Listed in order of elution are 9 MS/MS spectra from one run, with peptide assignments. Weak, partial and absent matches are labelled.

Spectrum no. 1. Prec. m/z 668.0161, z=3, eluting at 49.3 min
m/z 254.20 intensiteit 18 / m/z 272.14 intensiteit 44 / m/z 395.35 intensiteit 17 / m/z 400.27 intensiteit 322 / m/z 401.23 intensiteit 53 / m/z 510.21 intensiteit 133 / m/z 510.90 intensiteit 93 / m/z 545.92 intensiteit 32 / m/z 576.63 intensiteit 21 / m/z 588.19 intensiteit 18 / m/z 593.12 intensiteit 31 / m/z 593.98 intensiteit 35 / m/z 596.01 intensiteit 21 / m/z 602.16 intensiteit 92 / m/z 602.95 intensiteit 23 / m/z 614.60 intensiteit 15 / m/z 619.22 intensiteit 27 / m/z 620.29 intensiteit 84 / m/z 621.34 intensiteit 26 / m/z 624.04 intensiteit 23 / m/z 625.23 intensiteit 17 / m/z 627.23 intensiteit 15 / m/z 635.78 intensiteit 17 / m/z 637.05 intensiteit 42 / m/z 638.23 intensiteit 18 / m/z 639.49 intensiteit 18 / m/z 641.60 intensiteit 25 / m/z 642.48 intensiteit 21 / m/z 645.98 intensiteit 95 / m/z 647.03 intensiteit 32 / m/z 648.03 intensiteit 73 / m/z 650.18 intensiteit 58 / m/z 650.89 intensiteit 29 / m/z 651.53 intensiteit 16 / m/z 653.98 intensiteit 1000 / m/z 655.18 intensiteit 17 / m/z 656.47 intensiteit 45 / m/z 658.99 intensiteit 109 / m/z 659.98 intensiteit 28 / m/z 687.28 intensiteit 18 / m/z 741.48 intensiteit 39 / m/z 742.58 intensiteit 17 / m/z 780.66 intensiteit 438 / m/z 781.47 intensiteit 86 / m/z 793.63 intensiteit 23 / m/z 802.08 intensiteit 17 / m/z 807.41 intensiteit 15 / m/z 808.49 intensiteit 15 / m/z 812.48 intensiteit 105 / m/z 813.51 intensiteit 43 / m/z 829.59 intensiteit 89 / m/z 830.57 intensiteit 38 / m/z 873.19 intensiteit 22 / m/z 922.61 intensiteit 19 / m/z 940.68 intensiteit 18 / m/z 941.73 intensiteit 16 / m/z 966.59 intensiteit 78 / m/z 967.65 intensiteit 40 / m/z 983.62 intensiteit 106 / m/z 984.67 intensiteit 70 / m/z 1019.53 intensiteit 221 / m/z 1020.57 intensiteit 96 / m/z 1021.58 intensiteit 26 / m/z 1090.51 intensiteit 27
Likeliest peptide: AVRETLAAK[Carbamyl]PDEYDPRK
Posterior probability: 0.40
Other candidates: anything else - 0.60
What each peak is: 400.27 (y3) | 401.23 (y3 isotope) | 510.21 (y8^2) | 596.01 (y9^2) | 653.98 (b12-18^2) | 741.48 (b7) | 742.58 (b7 isotope) | 812.48 (b8) | 813.51 (b8 isotope) | 829.59 (y14-18^2) | 983.62 (b9) | 984.67 (b9 isotope) | 1019.53 (y8) | 1020.57 (y8 isotope)

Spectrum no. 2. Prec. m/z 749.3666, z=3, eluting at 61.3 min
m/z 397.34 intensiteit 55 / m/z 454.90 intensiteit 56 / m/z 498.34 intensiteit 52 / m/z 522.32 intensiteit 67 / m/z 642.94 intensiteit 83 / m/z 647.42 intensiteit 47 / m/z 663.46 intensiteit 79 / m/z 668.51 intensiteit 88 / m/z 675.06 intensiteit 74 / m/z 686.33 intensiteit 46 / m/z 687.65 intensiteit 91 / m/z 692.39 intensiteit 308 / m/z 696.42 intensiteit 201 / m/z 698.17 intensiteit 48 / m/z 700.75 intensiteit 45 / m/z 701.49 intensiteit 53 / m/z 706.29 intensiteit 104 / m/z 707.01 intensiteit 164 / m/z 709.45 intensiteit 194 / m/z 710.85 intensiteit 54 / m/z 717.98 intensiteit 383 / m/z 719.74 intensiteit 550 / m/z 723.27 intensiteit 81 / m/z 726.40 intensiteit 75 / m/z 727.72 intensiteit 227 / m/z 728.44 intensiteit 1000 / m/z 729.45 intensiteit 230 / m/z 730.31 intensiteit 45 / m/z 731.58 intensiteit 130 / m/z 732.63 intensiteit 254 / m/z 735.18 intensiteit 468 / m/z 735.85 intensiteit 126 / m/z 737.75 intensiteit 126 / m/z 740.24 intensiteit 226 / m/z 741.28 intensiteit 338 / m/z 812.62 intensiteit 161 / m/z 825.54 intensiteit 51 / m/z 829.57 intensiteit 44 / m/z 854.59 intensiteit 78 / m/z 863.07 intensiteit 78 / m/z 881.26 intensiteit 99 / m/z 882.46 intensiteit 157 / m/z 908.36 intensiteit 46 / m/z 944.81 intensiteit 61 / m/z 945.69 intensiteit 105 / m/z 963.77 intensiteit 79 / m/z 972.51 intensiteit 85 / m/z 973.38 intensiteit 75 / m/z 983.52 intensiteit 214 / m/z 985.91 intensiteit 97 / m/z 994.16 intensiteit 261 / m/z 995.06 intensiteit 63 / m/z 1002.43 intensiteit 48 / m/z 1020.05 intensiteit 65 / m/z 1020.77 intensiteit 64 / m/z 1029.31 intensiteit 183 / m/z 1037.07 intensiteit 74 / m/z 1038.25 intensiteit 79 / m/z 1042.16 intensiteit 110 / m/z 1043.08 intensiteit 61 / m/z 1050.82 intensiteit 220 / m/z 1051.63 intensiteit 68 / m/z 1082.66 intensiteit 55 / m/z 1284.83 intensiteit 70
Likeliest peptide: [Carbamyl]-EALEHPRMTTEDRDYVIK
Posterior probability: 0.75
Other candidates: anything else - 0.25
What each peak is: 397.34 (y6^2) | 454.90 (y7^2) | 522.32 (y4) | 668.51 (y16^3) | 692.39 (y17^3 or a6) | 727.72 (b12^2) | 812.62 (y13^2) | 863.07 (b14^2) | 881.26 (y14^2) | 908.36 (y7) | 945.69 (y15^2) | 994.16 (b16^2) | 1050.82 (b17^2)

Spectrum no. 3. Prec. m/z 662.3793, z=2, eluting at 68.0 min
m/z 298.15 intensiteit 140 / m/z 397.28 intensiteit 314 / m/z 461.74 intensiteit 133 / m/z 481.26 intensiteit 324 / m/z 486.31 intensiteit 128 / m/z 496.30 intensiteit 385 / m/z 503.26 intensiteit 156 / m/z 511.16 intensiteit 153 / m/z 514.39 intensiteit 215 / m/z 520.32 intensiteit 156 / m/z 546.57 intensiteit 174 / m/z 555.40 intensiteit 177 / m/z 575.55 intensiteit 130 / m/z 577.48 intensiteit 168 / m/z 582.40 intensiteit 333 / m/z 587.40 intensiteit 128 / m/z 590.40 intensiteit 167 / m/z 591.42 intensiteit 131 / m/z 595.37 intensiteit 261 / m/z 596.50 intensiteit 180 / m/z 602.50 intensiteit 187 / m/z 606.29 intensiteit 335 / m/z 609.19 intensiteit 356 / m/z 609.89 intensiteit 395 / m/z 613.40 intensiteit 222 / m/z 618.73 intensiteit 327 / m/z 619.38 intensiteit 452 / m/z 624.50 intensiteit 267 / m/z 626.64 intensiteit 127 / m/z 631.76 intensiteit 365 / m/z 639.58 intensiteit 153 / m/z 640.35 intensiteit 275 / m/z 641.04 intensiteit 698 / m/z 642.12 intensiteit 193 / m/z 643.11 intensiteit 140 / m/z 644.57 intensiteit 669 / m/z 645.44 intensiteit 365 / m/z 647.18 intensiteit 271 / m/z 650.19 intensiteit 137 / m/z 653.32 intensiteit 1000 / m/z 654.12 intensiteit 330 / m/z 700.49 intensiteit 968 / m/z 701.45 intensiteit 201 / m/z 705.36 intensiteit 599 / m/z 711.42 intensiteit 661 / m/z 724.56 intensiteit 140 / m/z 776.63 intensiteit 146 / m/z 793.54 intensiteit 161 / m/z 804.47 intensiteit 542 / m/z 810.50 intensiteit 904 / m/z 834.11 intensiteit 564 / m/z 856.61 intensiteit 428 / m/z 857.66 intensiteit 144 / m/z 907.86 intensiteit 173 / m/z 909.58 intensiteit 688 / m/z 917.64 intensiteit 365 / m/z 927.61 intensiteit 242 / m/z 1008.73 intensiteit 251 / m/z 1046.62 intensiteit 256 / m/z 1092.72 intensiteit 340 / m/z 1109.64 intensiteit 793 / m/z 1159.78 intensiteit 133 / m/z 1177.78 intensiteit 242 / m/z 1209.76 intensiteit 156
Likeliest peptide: TITVVVETYK[Carbamyl]K
Posterior probability: 0.90
Chemical formula: C60H102N14O19
Matched intensity: 33%
Species: Bacillus subtilis
What each peak is: 298.15 (b3-18) | 397.28 (b4-18) | 481.26 (y3) | 514.39 (b5) | 555.40 (y9^2) | 582.40 (y4) | 595.37 (b6-18) | 613.40 (b6) | 653.32 (p-18^2) | 711.42 (y5) | 724.56 (b7-18) | 810.50 (y6) | 909.58 (y7) | 1008.73 (y8) | 1109.64 (y9) | 1159.78 (b10-18) | 1177.78 (b10)

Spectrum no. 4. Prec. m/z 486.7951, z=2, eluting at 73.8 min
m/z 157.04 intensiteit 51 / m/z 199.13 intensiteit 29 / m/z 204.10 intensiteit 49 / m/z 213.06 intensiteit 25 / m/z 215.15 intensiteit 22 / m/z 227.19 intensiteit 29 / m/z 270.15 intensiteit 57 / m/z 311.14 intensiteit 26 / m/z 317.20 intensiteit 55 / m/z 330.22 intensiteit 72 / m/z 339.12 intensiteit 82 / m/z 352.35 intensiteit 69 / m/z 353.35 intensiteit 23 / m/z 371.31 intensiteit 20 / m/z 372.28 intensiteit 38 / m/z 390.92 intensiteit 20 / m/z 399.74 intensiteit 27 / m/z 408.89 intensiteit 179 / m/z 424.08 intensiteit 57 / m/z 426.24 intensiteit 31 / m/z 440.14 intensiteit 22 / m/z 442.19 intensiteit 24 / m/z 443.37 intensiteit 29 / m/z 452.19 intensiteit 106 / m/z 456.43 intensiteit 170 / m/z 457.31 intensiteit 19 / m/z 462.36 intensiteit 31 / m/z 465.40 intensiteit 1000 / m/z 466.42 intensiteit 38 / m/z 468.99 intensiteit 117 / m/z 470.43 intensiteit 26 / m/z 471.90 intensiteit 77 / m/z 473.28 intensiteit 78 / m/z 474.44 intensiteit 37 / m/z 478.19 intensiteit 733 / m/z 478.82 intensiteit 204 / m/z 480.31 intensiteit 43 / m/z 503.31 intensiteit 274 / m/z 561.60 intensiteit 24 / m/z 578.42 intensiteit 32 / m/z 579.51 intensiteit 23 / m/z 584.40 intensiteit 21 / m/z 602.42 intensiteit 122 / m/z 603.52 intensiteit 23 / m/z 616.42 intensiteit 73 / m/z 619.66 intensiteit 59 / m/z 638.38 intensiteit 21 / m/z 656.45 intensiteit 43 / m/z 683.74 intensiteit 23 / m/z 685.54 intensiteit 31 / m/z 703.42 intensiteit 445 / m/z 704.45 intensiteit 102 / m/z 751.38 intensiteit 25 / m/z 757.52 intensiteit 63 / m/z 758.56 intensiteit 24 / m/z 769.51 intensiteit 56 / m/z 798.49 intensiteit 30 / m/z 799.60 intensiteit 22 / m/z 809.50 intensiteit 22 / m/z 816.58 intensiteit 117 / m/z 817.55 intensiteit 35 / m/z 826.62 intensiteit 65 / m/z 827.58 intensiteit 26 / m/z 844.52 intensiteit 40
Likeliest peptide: [Carbamyl]-LLTERLGK
Posterior probability: 0.90
Chemical formula: C42H77N13O13
Matched intensity: 42%
Species: Bacillus subtilis
What each peak is: 157.04 (b1) | 204.10 (y2) | 270.15 (b2) | 317.20 (y3) | 371.31 (b3) | 408.89 (y7^2) | 473.28 (y4) | 478.19 (p-18^2) | 584.40 (y5-18) | 602.42 (y5) | 603.52 (y5 isotope) | 638.38 (b5-18) | 656.45 (b5) | 703.42 (y6) | 704.45 (y6 isotope) | 751.38 (b6-18) | 769.51 (b6) | 809.50 (b7-17) | 816.58 (y7) | 817.55 (y7 isotope) | 826.62 (b7) | 827.58 (b7 isotope)

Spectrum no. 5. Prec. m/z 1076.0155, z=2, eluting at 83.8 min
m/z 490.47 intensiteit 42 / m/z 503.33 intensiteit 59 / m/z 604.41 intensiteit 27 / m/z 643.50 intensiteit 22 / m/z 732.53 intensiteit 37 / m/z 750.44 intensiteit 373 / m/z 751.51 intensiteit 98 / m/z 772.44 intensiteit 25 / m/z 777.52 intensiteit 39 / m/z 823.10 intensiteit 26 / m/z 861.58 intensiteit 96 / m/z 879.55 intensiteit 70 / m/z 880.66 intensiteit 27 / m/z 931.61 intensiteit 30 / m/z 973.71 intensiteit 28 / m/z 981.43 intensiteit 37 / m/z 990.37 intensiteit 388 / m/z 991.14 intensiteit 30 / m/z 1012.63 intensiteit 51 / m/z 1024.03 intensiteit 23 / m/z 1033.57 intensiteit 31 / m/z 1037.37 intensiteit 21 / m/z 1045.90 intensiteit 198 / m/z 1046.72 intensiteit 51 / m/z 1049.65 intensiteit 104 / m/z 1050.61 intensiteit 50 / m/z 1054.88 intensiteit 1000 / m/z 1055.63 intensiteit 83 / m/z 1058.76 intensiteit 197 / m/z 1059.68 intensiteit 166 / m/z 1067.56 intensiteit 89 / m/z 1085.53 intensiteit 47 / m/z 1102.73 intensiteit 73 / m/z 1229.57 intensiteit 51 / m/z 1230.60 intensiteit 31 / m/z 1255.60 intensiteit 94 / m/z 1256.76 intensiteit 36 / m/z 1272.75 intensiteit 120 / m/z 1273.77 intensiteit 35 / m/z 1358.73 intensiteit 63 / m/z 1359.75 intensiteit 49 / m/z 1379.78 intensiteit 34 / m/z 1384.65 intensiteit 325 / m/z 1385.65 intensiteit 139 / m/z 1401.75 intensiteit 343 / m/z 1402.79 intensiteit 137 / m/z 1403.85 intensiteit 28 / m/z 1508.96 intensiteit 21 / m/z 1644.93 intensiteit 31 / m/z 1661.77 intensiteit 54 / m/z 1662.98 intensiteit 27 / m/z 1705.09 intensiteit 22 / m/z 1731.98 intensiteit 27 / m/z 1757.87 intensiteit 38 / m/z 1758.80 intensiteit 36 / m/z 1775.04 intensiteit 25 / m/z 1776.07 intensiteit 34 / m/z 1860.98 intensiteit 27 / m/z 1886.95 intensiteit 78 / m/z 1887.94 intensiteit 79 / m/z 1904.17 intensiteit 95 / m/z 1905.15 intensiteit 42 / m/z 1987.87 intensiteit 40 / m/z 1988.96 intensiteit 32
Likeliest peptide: [Carbamyl]-ESGIGREGGSEGIEPYLETK
Posterior probability: 0.85
Other candidates: anything else - 0.15
Chemical formula: C90H143N25O36
Matched intensity: 57%
Species: Bacillus subtilis
What each peak is: 490.47 (y4) | 643.50 (b6) | 732.53 (y6-18) | 750.44 (y6) | 751.51 (y6 isotope) | 772.44 (b7) | 861.58 (y7-18 or y16^2) | 879.55 (y7) | 880.66 (y7 isotope) | 973.71 (b10) | 990.37 (y19^2) | 1049.65 (y9) | 1050.61 (y9 isotope) | 1085.53 (b11-17) | 1102.73 (b11) | 1255.60 (b13-17) | 1256.76 (b13-17 isotope) | 1272.75 (b13) | 1273.77 (b13 isotope) | 1379.78 (y13) | 1384.65 (b14-17) | 1385.65 (b14-17 isotope) | 1401.75 (b14) | 1402.79 (b14 isotope) | 1508.96 (y14) | 1644.93 (b16-17) | 1661.77 (b16) | 1757.87 (b17-17) | 1758.80 (b17-17 isotope) | 1775.04 (b17) | 1886.95 (b18-17) | 1887.94 (b18-17 isotope) | 1904.17 (b18) | 1905.15 (b18 isotope) | 1987.87 (b19-17) | 1988.96 (b19-17 isotope)

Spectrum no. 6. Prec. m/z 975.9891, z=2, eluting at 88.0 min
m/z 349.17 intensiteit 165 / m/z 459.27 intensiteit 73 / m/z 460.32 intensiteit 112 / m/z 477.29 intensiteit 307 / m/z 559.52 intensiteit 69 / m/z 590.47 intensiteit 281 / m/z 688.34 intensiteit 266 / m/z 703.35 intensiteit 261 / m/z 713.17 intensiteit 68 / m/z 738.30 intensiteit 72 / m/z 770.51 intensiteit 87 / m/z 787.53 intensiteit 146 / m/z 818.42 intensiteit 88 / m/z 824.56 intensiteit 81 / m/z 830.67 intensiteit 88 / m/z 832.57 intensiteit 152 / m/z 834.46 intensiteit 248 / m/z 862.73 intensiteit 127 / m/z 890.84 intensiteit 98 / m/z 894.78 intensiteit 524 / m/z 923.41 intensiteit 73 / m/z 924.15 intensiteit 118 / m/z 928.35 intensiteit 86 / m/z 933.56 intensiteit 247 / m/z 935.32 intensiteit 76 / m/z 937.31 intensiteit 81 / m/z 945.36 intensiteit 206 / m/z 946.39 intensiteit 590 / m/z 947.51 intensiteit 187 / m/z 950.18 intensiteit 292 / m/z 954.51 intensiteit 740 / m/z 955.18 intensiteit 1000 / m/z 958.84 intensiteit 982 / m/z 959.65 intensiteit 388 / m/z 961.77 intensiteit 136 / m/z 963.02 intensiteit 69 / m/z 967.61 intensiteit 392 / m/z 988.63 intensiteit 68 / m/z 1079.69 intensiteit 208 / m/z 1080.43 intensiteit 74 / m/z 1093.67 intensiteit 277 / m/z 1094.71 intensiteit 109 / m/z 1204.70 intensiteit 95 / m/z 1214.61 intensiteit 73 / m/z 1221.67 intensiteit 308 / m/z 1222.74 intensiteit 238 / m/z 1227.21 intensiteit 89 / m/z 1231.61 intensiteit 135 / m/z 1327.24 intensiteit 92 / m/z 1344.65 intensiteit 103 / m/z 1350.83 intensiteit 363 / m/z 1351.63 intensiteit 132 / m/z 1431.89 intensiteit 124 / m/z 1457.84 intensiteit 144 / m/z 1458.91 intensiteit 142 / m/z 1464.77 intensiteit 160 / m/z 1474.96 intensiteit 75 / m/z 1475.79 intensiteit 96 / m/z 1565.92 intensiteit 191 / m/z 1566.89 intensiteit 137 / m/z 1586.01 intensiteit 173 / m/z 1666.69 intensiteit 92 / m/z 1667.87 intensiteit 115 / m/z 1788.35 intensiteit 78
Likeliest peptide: K[Carbamyl]ITTNEQFNELIQSDK
Posterior probability: 0.70
Other candidates: [Carbamyl]-KITTNEQFNELIQSDK - 0.15
Localization is not certain.
Species: Bacillus subtilis
What each peak is (first sequence): 349.17 (y3) | 460.32 (y4-17) | 477.29 (y4) | 590.47 (y5) | 703.35 (y6) | 713.17 (b6-17) | 738.30 (b12^2) | 832.57 (y7) | 890.84 (y15^2) | 946.39 (y8) | 947.51 (y8 isotope) | 988.63 (b8-17) | 1093.67 (y9) | 1094.71 (y9 isotope) | 1204.70 (y10-17) | 1221.67 (y10) | 1222.74 (y10 isotope) | 1231.61 (b10-17) | 1344.65 (b11-17) | 1350.83 (y11) | 1457.84 (b12-17) | 1458.91 (b12-17 isotope) | 1464.77 (y12) | 1474.96 (b12) | 1565.92 (y13) | 1566.89 (y13 isotope) | 1666.69 (y14) | 1667.87 (y14 isotope)

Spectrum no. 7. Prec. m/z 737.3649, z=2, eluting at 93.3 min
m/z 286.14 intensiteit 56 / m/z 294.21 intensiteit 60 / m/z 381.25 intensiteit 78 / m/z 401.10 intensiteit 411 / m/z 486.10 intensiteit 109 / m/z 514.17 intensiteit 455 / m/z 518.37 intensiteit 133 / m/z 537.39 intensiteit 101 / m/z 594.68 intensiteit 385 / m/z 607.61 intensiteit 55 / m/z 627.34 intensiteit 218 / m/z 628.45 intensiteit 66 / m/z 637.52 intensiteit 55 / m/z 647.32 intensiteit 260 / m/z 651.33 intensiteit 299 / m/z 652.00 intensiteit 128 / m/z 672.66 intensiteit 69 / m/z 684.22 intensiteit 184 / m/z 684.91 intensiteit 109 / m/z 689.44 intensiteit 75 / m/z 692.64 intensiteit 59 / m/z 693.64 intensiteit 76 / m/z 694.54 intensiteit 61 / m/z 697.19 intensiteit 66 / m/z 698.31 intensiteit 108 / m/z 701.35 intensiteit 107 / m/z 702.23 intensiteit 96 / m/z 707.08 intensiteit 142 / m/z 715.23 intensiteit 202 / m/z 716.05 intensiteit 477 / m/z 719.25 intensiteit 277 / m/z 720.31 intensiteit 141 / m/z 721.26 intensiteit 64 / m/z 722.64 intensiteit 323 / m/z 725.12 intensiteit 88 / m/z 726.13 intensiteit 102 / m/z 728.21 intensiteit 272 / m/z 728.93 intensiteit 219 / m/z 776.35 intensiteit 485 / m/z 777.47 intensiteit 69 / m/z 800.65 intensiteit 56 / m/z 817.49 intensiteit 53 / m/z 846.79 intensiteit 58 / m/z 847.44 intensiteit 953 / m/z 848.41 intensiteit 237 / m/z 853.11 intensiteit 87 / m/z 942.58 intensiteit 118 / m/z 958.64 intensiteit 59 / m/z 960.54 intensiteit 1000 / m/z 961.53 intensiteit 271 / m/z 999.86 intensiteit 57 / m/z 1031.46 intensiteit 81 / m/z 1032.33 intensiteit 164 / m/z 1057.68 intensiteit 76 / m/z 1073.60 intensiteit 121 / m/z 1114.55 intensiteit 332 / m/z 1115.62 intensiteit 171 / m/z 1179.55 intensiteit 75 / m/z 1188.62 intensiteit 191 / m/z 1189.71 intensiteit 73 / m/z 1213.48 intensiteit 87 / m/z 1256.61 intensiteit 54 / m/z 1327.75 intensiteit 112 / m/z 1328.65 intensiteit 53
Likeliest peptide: [Carbamyl]-EIDILAEEHYAK
Posterior probability: 0.90
Chemical formula: C65H100N16O23
Matched intensity: 58%
Species: Bacillus subtilis
What each peak is: 286.14 (b2) | 381.25 (y3) | 401.10 (b3) | 514.17 (b4) | 518.37 (y4) | 537.39 (y9^2) | 594.68 (y10^2) | 627.34 (b5) | 628.45 (b5 isotope) | 647.32 (y5) | 651.33 (y11^2) | 698.31 (b6) | 728.21 (p-18^2) | 776.35 (y6) | 777.47 (y6 isotope) | 847.44 (y7) | 848.41 (y7 isotope) | 942.58 (y8-18) | 960.54 (y8) | 961.53 (y8 isotope) | 1073.60 (y9) | 1188.62 (y10) | 1189.71 (y10 isotope) | 1256.61 (b10) | 1327.75 (b11) | 1328.65 (b11 isotope)

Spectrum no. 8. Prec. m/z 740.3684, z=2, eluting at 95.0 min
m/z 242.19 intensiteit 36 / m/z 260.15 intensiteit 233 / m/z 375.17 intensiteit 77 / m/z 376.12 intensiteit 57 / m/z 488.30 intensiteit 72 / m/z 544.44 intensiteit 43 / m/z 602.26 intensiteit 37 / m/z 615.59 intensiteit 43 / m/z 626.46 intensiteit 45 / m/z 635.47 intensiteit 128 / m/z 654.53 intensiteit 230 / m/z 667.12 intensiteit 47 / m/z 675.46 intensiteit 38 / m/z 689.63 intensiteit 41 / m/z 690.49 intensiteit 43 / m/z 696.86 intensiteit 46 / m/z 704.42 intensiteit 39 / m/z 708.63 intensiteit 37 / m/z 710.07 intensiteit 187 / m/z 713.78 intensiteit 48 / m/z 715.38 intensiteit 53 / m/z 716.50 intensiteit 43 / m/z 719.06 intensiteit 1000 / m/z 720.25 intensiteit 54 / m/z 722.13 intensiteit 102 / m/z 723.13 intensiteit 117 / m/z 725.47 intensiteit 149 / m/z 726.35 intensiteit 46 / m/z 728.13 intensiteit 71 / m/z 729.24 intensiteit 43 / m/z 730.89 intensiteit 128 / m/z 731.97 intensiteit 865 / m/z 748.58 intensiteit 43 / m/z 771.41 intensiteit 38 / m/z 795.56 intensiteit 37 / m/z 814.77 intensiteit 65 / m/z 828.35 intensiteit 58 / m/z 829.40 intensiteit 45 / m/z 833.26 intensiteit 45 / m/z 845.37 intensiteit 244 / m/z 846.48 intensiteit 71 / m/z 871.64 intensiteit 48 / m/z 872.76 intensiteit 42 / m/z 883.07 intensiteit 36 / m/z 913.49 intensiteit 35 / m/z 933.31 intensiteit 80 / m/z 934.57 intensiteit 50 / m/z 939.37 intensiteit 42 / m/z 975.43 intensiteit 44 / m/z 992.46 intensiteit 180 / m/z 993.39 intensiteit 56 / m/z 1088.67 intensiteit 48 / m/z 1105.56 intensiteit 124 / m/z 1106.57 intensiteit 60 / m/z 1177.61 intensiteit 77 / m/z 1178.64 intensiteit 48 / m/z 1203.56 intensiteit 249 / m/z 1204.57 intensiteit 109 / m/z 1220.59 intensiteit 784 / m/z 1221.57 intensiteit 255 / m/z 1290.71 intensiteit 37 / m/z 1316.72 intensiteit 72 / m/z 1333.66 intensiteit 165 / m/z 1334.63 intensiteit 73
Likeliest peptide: [Carbamyl]-ERNC[Carbamidomethyl]ELFLDLK
Posterior probability: 0.85
Other candidates: anything else - 0.15
Chemical formula: C63H102N18O21S
Matched intensity: 44%
Species: Bacillus subtilis
What each peak is: 242.19 (y2-18) | 260.15 (y2) | 375.17 (y3) | 488.30 (y4) | 635.47 (y5) | 654.53 (y10^2) | 748.58 (y6) | 828.35 (b6-17) | 845.37 (b6) | 846.48 (b6 isotope) | 975.43 (b7-17) | 992.46 (b7) | 993.39 (b7 isotope) | 1105.56 (b8) | 1106.57 (b8 isotope) | 1203.56 (b9-17) | 1204.57 (b9-17 isotope) | 1220.59 (b9) | 1221.57 (b9 isotope) | 1290.71 (y10-17) | 1333.66 (b10) | 1334.63 (b10 isotope)

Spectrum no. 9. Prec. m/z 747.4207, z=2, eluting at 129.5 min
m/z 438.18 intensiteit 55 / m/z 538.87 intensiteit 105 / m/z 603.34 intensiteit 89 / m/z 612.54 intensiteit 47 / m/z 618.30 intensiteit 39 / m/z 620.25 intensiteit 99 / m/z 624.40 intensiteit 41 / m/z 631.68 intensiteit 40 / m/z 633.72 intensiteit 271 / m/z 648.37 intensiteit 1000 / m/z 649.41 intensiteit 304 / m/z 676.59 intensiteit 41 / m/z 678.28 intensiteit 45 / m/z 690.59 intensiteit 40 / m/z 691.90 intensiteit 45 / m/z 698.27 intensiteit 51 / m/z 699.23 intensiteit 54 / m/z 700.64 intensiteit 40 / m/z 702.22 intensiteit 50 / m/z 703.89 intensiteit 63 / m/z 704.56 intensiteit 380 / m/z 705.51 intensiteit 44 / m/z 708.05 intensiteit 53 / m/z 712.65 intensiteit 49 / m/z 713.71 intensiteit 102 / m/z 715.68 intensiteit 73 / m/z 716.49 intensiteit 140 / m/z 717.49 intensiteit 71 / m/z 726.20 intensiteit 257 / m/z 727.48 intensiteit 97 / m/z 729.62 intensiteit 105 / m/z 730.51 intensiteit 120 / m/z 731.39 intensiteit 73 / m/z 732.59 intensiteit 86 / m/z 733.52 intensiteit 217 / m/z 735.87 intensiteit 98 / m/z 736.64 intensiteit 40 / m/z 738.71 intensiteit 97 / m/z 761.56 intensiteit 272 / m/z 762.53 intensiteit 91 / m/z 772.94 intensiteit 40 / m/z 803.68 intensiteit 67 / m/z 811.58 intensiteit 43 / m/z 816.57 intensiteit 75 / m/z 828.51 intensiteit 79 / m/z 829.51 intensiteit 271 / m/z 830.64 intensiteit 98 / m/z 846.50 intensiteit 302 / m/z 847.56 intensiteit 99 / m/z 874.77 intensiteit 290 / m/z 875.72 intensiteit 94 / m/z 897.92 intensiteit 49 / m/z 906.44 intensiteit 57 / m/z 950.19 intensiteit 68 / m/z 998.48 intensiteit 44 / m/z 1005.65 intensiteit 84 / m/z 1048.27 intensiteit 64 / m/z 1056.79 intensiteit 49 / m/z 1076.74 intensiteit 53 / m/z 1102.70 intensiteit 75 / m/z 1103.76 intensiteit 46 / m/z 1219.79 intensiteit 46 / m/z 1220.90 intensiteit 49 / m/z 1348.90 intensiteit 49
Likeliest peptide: DLYGK[Carbamyl]LLPLYQK
Posterior probability: 0.90
Chemical formula: C71H112N16O19
Matched intensity: 57%
Species: Bacillus subtilis
What each peak is: 603.34 (b5-17) | 620.25 (b5) | 633.72 (y10^2) | 648.37 (y5) | 649.41 (y5 isotope) | 716.49 (b6-17) | 717.49 (b6-17 isotope) | 733.52 (b6) | 738.71 (p-18^2) | 761.56 (y6) | 762.53 (y6 isotope) | 828.51 (b7-18) | 829.51 (b7-17) | 830.64 (b7-17 isotope) | 846.50 (b7) | 847.56 (b7 isotope) | 874.77 (y7) | 875.72 (y7 isotope) | 1056.79 (b9) | 1102.70 (y9) | 1103.76 (y9 isotope) | 1219.79 (b10)

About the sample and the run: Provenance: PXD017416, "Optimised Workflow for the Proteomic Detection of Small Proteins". Sampled organism(s): Bacillus subtilis subsp. subtilis str. 168. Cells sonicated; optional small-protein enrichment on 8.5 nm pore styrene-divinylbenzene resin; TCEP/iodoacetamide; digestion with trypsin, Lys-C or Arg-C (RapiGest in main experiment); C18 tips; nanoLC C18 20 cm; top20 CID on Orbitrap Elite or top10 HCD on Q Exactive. The peptides come from proteins digested with trypsin. The data were collected using CID fragmentation. Fragment masses are of low resolution, good to about 0.5 m/z.